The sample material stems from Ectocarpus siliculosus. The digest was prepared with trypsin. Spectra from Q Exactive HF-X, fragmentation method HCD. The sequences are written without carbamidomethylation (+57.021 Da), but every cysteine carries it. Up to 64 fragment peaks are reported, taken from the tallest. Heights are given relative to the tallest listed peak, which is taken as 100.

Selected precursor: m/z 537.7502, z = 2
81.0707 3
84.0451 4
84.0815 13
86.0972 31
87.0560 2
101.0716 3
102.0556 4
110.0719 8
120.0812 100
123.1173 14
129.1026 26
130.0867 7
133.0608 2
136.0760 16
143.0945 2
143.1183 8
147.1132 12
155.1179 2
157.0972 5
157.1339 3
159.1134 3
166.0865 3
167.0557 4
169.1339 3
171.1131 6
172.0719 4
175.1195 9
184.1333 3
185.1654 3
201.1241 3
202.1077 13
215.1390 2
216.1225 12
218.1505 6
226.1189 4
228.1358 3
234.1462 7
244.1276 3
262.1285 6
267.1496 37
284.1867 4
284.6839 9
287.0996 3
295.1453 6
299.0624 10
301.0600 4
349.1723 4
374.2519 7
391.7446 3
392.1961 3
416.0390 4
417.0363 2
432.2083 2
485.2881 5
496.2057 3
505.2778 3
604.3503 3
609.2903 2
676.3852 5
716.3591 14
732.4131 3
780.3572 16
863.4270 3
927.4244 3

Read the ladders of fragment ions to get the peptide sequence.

From precursor m/z 537.7502 and charge 2+, the neutral mass comes to 1073.486 Da.

y ions read from the C-terminal end; the starting point is water plus a proton (19.018):
y1 147.1132: +128.0954 = K
y2 234.1462: +87.0330 = S
y3 349.1723: +115.0261 = D
y4 496.2057: +147.0334 = M(+15.99)
y5 609.2903: +113.0846 = L/I
y7 780.3572: +171.0669 = perhaps G + N (order unknown)
y8 927.4244: +147.0672 = F
Last y ion to MH+: 147.07 = F

From these steps alone: FF<171.0669>LM[Oxidation]DSK. L is written for L/I.

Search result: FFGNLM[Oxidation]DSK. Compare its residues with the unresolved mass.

GN accounts for the 171.0669 gap (calc. 171.064).
Whole peptide: calculated 1073.485 Da, measured 1073.486.

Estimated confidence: firm, 99%
Peak annotations: 147.1132 = y1; 234.1462 = y2; 349.1723 = y3; 496.2057 = y4; 609.2903 = y5; 780.3572 = y7; 927.4244 = y8; 295.1453 = b2; 129.1026 = y1-H2O; 130.0867 = y1-NH3; 432.2083 = y4-CH4SO; 716.3591 = y7-CH4SO; 863.4270 = y8-CH4SO; 267.1496 = a2; 172.0719 = internal-GN; 228.1358 = internal-NL; 84.0815 = imm K-NH3; 86.0972 = imm L/I; 87.0560 = imm N; 120.0812 = imm F